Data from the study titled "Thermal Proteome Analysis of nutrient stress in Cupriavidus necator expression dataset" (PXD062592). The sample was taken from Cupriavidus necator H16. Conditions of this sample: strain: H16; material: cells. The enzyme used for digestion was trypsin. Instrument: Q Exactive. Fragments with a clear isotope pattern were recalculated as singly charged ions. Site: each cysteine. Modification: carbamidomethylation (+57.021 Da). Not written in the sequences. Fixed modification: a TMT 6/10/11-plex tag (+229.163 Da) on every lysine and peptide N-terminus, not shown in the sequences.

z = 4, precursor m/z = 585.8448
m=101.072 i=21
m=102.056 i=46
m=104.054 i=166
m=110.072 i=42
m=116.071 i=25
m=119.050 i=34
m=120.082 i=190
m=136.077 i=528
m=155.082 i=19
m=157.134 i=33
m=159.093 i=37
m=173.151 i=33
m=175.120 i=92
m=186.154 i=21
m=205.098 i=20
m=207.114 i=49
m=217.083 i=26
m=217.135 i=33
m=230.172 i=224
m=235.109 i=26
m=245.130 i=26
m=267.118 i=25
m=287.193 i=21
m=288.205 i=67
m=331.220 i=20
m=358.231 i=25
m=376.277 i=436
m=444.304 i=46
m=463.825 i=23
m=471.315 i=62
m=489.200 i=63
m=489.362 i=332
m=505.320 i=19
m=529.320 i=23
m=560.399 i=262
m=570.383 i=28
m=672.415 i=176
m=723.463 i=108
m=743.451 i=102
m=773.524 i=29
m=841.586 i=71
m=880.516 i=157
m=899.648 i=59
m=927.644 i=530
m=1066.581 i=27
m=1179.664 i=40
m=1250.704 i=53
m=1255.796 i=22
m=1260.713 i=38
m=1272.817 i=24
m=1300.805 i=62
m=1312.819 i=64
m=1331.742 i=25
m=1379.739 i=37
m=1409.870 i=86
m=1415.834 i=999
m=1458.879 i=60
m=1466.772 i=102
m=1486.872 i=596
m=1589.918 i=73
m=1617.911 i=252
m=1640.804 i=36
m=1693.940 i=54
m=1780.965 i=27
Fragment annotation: {"376.277": "y(1)", "489.362": "y(2)", "560.399": "y(3)", "723.463": "y(4)", "287.193": "b(1)", "358.231": "b(2)", "471.315": "b(3)", "570.383": "b(4)", "927.644": "b(5)", "1300.805": "b(8)", "1415.834": "b(9)", "1486.872": "b(10)", "1617.911": "b(11)", "1780.965": "b(12)", "899.648": "a(5)", "1272.817": "a(8)", "1458.879": "a(10)", "1589.918": "a(11)", "207.114": "int YA-CO", "217.135": "int PF-CO", "235.109": "int YA", "245.130": "int PF", "489.200": "int PFED", "102.056": "immonium E", "104.054": "immonium M", "120.082": "immonium F", "136.077": "immonium Y", "230.172": "intact tag"}
Top candidate: GALVKPFEDAMYALK
Chance of being right: 99%
Modifications: only the fixed ones; Chemical formula: C101[13C]12H181N20[15N]3O27S; Calculated mass: 2339.3532 Da; Precursor error: -1.3 ppm; Intensity explained: 75%; Taxon: Cupriavidus necator; Precursor neutral mass: 2339.350 Da; Order not shown by the fragments: P6-E8